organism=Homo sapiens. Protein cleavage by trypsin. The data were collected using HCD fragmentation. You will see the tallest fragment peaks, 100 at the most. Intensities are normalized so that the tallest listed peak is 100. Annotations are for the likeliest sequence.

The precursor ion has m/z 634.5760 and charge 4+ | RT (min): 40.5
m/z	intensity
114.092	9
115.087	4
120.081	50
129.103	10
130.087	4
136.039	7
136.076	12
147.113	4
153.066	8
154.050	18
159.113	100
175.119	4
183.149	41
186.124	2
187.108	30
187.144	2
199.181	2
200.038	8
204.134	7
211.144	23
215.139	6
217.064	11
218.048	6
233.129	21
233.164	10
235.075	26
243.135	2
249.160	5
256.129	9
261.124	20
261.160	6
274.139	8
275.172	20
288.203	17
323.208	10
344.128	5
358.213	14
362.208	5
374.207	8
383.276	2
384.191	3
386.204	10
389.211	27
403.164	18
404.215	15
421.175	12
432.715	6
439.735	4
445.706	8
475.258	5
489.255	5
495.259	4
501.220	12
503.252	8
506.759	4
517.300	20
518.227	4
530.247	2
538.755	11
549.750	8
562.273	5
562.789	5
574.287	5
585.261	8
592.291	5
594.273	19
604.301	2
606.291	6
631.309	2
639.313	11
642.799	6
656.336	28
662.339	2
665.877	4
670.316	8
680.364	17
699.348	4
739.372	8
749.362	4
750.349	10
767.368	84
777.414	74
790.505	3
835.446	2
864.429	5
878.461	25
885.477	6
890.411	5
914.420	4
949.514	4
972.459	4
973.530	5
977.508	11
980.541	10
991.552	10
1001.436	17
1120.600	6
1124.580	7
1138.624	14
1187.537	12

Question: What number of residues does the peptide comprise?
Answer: 24 amino acid residues.

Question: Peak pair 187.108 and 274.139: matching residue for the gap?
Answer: Subtraction gives 87.031, which matches the residue mass of serine (S) (87.032).

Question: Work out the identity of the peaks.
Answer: 120.081 (imm. F) | 129.103 (y(1)-18) | 130.087 (y(1)-17) | 136.076 (imm. Y) | 147.113 (y(1)) | 159.113 (a(2)) | 183.149 (int. PL-28) | 186.124 (y(2)-18) | 187.108 (b(2)) | 187.144 (int. LT-28) | 204.134 (y(2)) | 211.144 (int. PL) | 215.139 (int. LT) | 217.064 (int. SM(+15.99)-18) | 233.129 (int. PY-28) | 233.164 (int. LF-28) | 235.075 (int. SM(+15.99)) | 243.135 (int. IE) | 256.129 (b(3)-18) | 261.124 (int. PY) | 261.160 (int. LF) | 274.139 (b(3)) | 275.172 (y(3)) | 323.208 (int. PPK) | 358.213 (int. PLF) | 362.208 (int. FLT) | 374.207 (int. PYI) | 386.204 (y(4)-18) | 389.211 (y(7)^2) | 403.164 (b(4)-18) | 404.215 (y(4)) | 421.175 (b(4)) | 439.735 (y(8)^2) | 475.258 (int. LTPY) | 495.259 (int. PPKGD) | 503.252 (int. PYIE) | 517.300 (y(5)) | 518.227 (b(5)) | 530.247 (b(11)^2) | 574.287 (int. PYIEA) | 585.261 (b(12)-18^2) | 594.273 (b(12)^2) | 631.309 (int. PYIEAG) | 642.799 (b(13)^2) | 665.877 (y(12)-18^2) | 680.364 (y(6)) | 699.348 (b(14)^2) | 777.414 (y(7)) | 878.461 (y(8)) | 973.530 (y(9)-18) | 991.552 (y(9)) | 1120.600 (y(10)-18) | 1138.624 (y(10)) | 1187.537 (b(12))

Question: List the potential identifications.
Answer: SVSM(+15.99)PPKGDSGQPLFLTPYIEAGK 99%